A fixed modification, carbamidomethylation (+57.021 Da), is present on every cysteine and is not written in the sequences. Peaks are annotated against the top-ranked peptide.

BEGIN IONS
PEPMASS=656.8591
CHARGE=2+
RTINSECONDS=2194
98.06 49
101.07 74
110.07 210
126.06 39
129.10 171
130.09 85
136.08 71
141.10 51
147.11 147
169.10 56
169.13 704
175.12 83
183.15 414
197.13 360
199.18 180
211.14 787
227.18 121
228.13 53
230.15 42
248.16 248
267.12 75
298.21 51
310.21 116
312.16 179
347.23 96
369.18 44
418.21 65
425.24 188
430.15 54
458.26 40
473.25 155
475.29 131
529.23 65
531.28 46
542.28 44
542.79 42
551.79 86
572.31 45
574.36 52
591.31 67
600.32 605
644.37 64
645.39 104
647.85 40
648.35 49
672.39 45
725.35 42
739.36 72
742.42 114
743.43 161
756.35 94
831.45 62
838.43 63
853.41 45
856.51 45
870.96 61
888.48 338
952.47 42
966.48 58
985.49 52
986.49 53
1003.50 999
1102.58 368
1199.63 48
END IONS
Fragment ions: 147.11 = y1 +K | 248.16 = y2 +T | 347.23 = y3 +V | 475.29 = y4 +Q | 574.36 = y5 +V | 645.39 = y6 +A | 831.45 = y8 +GE | 888.48 = y9 +G | 1003.50 = y10 +D | 1102.58 = y11 +V | 551.79 = y11^2 | 1199.63 = y12 +P | 600.32 = y12^2 | 211.14 = b2 +LP | 310.21 = b3 +V | 425.24 = b4 +D | 739.36 = b8 | 838.43 = b9 +V | 966.48 = b10 +Q | 129.10 = y1-H2O | 130.09 = y1-NH3 | 230.15 = y2-H2O | 458.26 = y4-NH3 | 985.49 = y10-H2O | 986.49 = y10-NH3 | 542.79 = y11-H2O^2 | 591.31 = y12-H2O^2 | 183.15 = a2 | 647.85 = precursor-H2O^2 | 648.35 = precursor-NH3^2 | 169.13 = int. PV-CO | 197.13 = int. PV | 228.13 = int. VQ | 312.16 = int. PVD | 369.18 = int. PVDG | 101.07 = imm(Q)
Candidate sequences:
- LPVDGGEAVQVTK (prob. 0.99)
Monoisotopic mass: 1311.7034 Da | Explained intensity: 76% | Organism: Myxococcus xanthus | Measured neutral mass: 1311.704 Da | Order not fixed by the main ion series: G6-E7

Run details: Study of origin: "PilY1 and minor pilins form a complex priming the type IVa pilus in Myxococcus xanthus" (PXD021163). The sample was sourced from Myxococcus xanthus DK 1622. Sample conditions: strain: DK1622 derivative. Peptides were generated by digestion with trypsin. The spectra were recorded on Q Exactive.